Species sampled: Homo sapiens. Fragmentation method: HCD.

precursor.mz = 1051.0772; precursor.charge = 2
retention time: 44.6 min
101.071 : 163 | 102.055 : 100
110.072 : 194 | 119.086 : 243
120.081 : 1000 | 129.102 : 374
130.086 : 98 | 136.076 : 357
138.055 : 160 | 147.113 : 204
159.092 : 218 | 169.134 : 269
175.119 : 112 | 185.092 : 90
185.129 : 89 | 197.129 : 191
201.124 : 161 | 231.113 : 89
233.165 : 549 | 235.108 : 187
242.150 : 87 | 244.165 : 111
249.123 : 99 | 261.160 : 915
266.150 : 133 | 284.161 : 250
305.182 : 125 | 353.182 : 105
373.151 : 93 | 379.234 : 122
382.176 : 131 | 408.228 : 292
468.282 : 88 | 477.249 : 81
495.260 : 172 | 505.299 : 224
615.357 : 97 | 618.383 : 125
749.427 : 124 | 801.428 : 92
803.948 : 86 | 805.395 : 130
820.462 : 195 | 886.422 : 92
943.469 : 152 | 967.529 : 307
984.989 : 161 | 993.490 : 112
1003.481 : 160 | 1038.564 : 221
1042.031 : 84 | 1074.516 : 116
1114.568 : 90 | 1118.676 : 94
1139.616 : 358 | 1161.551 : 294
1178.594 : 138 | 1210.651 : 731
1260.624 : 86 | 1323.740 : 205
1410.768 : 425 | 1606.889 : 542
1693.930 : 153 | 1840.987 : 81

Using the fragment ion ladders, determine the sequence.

The precursor, m/z 1051.0772 with charge state 2+, has neutral mass 2100.140 Da.

Reading from the C-terminal end, the y series starts at water plus a proton (19.018):
y1 147.113: +128.095 = K
y3 305.182: +158.069 = perhaps A + S, or G + T (order unknown)
y5 505.299: +200.117 = perhaps L/I + S, or T + V (order unknown)
y6 618.383: +113.084 = L/I
y7 749.427: +131.044 = M
y8 820.462: +71.035 = A
y9 967.529: +147.067 = F
y10 1038.564: +71.035 = A
y11 1139.616: +101.052 = T
y12 1210.651: +71.035 = A
y13 1323.740: +113.089 = L/I
y14 1410.768: +87.028 = S
y16 1606.889: +196.121 = perhaps P + V (order unknown)
y17 1693.930: +87.041 = S
y18 1840.987: +147.057 = F
Remainder from the last y ion to MH+: 260.16 = perhaps F + L/I (order unknown)

b fragments, read from the N-terminus, starting with one proton (1.007):
b2 261.160: +260.153 = perhaps F + L/I (order unknown)
b3 408.228: +147.068 = F
b4 495.260: +87.032 = S

That gives {260.153}FS{196.121}SLATAFAML{200.117}{158.069}K; these steps do not settle the rest. Each L may be isoleucine.

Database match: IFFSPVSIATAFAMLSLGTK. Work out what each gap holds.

IF accounts for the 260.153 gap (calc. 260.152).
PV accounts for the 196.121 gap (calc. 196.121).
SL accounts for the 200.117 gap (calc. 200.116).
GT accounts for the 158.069 gap (calc. 158.069).
The whole peptide comes to 2100.133 Da, against 2100.140 measured.

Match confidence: secure, 99%
Explained peaks:
mz,ion
147.113,y1
305.182,y3
505.299,y5
618.383,y6
749.427,y7
820.462,y8
967.529,y9
1038.564,y10
1139.616,y11
1210.651,y12
1323.740,y13
1410.768,y14
1606.889,y16
803.948,y16^2
1693.930,y17
1840.987,y18
261.160,b2
408.228,b3
495.260,b4
129.102,y1-H2O
130.086,y1-NH3
477.249,b4-H2O
233.165,a2
169.134,internal PV-CO
185.092,internal SP
185.129,internal IA
197.129,internal PV
201.124,internal SI
235.108,internal FS
266.150,internal SPV-H2O
284.161,internal SPV
382.176,internal FFS
468.282,internal PVSIA
120.081,immonium F